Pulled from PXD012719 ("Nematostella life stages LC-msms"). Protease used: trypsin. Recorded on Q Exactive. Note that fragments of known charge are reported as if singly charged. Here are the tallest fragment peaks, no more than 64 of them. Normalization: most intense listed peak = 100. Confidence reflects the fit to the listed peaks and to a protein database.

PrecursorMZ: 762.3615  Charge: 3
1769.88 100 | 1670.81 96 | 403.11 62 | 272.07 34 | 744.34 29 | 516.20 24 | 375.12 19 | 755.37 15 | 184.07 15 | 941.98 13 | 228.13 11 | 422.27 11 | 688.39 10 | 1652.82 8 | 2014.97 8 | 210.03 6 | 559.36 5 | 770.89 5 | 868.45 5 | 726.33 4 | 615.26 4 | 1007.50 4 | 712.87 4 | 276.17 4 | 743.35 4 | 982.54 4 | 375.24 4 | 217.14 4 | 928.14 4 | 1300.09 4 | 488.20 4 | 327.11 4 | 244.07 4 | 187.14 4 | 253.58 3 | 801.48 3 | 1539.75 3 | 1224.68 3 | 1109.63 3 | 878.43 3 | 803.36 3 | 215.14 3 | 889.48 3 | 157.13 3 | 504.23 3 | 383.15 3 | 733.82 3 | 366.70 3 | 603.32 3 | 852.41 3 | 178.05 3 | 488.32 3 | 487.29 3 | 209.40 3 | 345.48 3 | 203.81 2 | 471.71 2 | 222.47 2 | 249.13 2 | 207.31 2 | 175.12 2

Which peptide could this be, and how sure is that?
1. C[+57.0215]Q[-17.0265]MLVMDEADKLLSMDFKK (highly likely)

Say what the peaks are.
y3: 422.27
y6: 755.37
y7: 868.45
y9: 1109.63
y10: 1224.68
y12²⁺: 712.87
y13: 1539.75
y14: 1670.81
y15: 1769.88
y16²⁺: 941.98
y17²⁺: 1007.50
b2: 272.07
b3: 403.11
b4: 516.20
b5: 615.26
y14-H2O: 1652.82
a2: 244.07
a3: 375.12
internal FK: 276.17

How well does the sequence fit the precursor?
The m/z should be 762.3610 in theory, so the error is +0.7 ppm.

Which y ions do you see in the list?
y3, y6, y7, y9, y10, y12, y13, y14, y15, y16 and y17.

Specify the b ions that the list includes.
b2, b3, b4 and b5.